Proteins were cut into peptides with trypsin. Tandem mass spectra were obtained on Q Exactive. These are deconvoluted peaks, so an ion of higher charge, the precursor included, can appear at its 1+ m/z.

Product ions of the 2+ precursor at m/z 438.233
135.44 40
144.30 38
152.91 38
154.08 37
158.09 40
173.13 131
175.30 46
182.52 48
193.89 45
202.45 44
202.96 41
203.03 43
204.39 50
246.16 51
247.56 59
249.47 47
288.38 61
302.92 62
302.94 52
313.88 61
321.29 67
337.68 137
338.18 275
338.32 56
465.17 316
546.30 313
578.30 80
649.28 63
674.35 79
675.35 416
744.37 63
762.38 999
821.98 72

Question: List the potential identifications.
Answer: LSESNVAR
Certainty: 0.95

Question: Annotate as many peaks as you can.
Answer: {"y1-NH3": 158.09, "a2": 173.13, "y2": 246.16, "y6^2": 338.18, "y5": 546.30, "y6": 675.35, "y7-H2O": 744.37, "y7": 762.38}

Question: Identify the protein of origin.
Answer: GTP-binding protein OBGC, chloroplastic (OBGL, Q8L7L0), residues 98 to 105; number of other genes with the same peptide: 1.

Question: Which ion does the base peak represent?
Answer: For m/z 762.38, the assignment is y7: the last 7 residues (SESNVAR), charge 1+.